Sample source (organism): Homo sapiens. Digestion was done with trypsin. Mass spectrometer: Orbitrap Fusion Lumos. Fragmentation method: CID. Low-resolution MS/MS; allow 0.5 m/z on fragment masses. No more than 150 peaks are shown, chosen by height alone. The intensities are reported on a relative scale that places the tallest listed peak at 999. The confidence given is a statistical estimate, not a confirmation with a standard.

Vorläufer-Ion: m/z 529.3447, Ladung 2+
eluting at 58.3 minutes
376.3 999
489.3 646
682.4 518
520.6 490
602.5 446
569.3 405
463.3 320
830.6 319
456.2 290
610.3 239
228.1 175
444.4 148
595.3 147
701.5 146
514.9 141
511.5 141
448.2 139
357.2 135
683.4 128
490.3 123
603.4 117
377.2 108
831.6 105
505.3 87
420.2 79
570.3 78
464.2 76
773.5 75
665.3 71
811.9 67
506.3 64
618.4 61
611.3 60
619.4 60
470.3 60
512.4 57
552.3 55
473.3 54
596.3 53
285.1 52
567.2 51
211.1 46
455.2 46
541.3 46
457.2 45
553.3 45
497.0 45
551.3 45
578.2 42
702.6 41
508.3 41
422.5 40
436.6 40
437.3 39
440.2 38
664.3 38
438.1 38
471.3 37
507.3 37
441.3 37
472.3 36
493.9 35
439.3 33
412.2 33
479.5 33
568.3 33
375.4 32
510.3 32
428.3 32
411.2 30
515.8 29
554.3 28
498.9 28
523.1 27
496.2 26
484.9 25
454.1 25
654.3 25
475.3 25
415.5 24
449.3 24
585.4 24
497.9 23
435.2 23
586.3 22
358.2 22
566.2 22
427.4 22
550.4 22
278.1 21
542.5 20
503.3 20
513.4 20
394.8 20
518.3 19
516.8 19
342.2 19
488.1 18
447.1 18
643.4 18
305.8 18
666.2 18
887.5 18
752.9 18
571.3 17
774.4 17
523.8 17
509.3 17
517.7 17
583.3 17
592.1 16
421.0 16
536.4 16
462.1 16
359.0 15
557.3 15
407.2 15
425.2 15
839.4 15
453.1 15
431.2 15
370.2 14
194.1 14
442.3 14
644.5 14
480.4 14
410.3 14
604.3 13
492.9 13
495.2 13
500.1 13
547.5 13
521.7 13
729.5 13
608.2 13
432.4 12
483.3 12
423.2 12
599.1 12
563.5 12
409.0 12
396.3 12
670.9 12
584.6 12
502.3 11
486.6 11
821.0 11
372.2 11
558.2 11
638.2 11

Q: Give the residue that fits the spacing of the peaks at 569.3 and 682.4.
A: Observed difference: 113.1. Matching residue: leucine or isoleucine (L/I). Residue mass: 113.1.

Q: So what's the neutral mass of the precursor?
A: 1056.675 Da = 2 × (m/z − 1.00728).

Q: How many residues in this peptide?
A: The peptide has 7 residues.

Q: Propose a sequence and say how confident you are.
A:
- VQEVLLK[TMT6plex] (confidence 99%)

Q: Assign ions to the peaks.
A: 376.3 y1, 489.3 y2, 602.5 y3, 701.5 y4, 830.6 y5, 228.1 b2, 357.2 b3, 456.2 b4, 569.3 b5, 682.4 b6, 585.4 y3-NH3, 211.1 b2-NH3, 551.3 b5-H2O, 552.3 b5-NH3, 665.3 b6-NH3, 520.6 precursor-H2O(2+), 377.2 y1 M+1, 457.2 b4 M+1, 490.3 y2 M+1, 570.3 b5 M+1, 603.4 y3 M+1, 666.2 b6-NH3 M+1, 683.4 b6 M+1, 702.6 y4 M+1, 831.6 y5 M+1

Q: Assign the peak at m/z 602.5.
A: The annotation at m/z 602.5 is y3, which stands for the last 3 residues (LLK), charge 1+.

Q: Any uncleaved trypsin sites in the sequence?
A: None were missed.

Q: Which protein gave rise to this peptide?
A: Hypoxia up-regulated protein 1 (HYOU1, Q9Y4L1), residues 392 to 398.

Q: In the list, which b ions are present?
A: b2, b3, b4, b5 and b6.